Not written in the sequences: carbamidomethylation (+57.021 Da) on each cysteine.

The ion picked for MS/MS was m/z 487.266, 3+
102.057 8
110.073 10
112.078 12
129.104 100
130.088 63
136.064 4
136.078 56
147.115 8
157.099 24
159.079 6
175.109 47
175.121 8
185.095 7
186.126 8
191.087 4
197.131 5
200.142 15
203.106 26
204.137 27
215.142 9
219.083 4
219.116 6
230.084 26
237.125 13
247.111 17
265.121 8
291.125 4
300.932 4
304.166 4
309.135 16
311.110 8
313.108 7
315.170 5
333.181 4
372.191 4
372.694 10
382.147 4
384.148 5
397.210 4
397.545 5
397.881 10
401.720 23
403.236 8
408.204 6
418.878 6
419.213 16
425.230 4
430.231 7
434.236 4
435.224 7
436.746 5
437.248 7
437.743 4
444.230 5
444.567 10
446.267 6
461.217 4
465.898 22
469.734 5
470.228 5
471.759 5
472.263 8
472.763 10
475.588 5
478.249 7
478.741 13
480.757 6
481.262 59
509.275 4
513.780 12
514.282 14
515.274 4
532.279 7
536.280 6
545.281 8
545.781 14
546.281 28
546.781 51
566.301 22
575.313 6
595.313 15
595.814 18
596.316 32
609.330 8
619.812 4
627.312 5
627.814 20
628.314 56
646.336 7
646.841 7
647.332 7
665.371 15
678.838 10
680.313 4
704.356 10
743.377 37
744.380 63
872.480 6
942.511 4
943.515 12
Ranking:
1. ELKEAGKEEIEGK 99%
PTMs: none; Molecular formula: C62H106N16O24; Monoisotopic mass: 1458.7566 Da; Organism: Carnobacterium maltaromaticum; Order taken from the database: E1-L2, A5-K7
Marked peaks: 129.104 -> y1-H2O+, 130.088 -> y1-NH3+, 481.262 -> prec-H2O+++, 204.137 -> y2+, 704.356 -> y6+, 215.142 -> a2+, 102.057 -> a1+, 147.115 -> y1+, 545.281 -> y10++, 609.330 -> y11++, 186.126 -> y2-H2O+, 480.757 -> y9++, 536.280 -> y10-H2O++, 446.267 -> y4+, 575.313 -> y5+, 315.170 -> y3-H2O+, 471.759 -> y9-H2O++, 333.181 -> y3+, 434.236 -> b8-H2O++

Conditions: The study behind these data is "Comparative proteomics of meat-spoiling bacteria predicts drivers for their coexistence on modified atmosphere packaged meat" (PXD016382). Experimental condition: material: bacterial cells; medium: meat simulation medium; time: exponential growth phase. The proteins underwent trypsin digestion. Fragmentation: HCD; instrument: Q Exactive HF-X.